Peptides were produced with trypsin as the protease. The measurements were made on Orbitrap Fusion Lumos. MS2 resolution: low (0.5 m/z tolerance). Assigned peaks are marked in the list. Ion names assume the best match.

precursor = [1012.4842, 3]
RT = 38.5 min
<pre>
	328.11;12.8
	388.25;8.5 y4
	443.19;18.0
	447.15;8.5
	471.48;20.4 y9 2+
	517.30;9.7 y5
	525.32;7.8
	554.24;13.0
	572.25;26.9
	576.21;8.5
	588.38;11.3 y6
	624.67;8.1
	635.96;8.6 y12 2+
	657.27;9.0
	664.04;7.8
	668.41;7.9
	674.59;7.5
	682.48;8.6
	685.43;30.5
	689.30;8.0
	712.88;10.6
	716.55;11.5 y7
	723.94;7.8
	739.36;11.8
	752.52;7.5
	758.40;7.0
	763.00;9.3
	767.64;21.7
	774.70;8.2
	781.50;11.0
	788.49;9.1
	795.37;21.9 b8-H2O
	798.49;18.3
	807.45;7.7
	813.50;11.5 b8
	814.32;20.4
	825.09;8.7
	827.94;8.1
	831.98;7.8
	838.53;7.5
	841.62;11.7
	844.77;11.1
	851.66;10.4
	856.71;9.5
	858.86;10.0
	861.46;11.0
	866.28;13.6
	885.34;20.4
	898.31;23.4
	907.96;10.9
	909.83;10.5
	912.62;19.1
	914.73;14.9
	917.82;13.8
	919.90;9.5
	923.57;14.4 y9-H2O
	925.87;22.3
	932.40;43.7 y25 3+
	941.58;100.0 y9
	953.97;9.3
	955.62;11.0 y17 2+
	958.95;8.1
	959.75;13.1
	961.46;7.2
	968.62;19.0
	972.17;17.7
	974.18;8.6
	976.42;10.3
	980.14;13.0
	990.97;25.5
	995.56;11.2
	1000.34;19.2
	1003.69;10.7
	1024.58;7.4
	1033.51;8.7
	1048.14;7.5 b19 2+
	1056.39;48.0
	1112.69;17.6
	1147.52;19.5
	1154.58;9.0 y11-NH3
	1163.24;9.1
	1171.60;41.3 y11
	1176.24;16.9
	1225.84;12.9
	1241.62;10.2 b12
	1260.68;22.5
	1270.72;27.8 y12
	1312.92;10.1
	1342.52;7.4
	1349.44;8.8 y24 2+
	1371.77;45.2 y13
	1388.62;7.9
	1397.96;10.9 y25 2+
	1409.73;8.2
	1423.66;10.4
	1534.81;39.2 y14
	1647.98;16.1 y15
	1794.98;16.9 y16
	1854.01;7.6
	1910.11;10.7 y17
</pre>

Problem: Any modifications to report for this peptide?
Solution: No, nothing to report.

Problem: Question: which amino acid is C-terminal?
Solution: K (lysine).

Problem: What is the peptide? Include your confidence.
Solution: GALPDDDEIEADFLYTVDDPKQAEGAIK
Confidence: 0.99

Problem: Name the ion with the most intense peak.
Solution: m/z 941.58 represents y9, namely the last 9 residues (PKQAEGAIK), charge 1+.

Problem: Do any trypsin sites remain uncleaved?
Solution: Missed sites: 1, after K21.

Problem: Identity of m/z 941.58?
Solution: The signal at m/z 941.58 corresponds to y9, namely the last 9 residues (PKQAEGAIK), charge 1+.